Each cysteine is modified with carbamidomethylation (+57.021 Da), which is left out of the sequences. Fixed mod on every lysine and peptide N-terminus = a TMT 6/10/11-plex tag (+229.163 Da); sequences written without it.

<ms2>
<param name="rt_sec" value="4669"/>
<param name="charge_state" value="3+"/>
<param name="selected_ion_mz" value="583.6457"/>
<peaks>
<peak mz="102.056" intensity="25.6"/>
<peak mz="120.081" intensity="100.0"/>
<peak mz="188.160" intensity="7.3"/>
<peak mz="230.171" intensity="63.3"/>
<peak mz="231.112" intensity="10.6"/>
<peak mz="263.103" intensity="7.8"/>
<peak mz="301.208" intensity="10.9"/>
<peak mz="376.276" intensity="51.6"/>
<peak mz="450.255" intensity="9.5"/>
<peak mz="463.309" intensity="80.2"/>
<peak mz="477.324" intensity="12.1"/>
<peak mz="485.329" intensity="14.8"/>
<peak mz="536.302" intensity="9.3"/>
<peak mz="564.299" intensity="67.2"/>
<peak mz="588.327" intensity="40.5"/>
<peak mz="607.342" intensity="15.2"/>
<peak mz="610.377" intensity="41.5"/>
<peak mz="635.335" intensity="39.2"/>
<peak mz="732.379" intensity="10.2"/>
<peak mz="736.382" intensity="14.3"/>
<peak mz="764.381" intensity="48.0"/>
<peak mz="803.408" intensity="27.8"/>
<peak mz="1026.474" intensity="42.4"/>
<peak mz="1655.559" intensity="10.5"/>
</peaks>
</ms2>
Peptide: GYNAEFDLFSK
Assignment confidence: very high, 99%
Lower-ranked matches: none in contention
Modifications: only the fixed ones
Monoisotopic mass: 1747.9187 Da
Error: -1.9 ppm
Matched intensity: 81%
Backbone bonds with an ion: 8 of 10
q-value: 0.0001
Protein match: Glutathione peroxidase (gpx4b, A0A8M1N743)
Protein positions: 116-126
Taxon: Danio rerio
Neutral mass: 1747.915 Da
Order not shown by the fragments: G1-Y2, F6-D7
Matched peaks: imm E (102.06), imm F (120.08), whole tag (230.17), int FD (263.10), y1 (376.28), b2 (450.26), y2 (463.31), a3 (536.30), b3 (564.30), a4 (607.34), y3 (610.38), b4 (635.34), a5 (736.38), b5 (764.38), b7 (1026.47)

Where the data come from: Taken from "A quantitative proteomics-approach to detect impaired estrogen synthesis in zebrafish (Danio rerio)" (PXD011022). The material is from Danio rerio. Experimental condition: material: liver; time: 21 days exposure. Protein digestion was performed with trypsin. Instrument: Q Exactive.